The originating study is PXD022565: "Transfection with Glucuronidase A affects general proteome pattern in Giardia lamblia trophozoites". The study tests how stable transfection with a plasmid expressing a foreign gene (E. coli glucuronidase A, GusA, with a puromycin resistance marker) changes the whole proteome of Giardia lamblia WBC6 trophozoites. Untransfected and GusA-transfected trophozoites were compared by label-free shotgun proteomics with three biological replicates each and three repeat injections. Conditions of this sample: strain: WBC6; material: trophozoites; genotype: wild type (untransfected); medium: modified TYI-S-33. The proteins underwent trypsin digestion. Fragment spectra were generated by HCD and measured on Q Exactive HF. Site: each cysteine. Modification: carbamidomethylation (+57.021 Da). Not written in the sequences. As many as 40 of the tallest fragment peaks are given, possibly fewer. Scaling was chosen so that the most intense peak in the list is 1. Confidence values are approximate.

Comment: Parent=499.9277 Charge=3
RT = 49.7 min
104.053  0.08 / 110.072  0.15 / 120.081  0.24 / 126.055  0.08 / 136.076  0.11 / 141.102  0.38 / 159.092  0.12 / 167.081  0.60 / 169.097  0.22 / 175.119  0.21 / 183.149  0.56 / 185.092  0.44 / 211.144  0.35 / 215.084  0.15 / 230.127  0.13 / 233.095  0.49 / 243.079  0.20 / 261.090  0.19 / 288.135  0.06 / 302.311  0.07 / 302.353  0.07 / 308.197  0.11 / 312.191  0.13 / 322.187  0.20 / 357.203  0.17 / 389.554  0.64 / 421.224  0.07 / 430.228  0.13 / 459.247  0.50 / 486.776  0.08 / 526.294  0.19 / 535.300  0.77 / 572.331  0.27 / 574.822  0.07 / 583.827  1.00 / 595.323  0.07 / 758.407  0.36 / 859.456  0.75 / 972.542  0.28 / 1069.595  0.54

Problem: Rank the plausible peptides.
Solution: EMAPPLTWIHFR
Estimated probability: 0.99

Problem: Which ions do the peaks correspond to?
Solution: 104.053 imm M, 110.072 imm H, 120.081 imm F, 141.102 int. AP-28, 159.092 imm W, 169.097 int. AP, 175.119 y1, 183.149 int. PL-28, 211.144 int. PL, 230.127 y3^2, 233.095 a2, 243.079 b2-18, 261.090 b2, 288.135 int. TW, 308.197 int. PPL, 312.191 int. PLT, 322.187 y2, 389.554 y9^3, 421.224 y6-18^2, 430.228 y6^2, 459.247 y3, 486.776 y7^2, 526.294 y8-18^2, 535.300 y8^2, 572.331 y4, 574.822 y9-18^2, 583.827 y9^2, 595.323 int. PPLTW, 758.407 y5, 859.456 y6, 972.542 y7, 1069.595 y8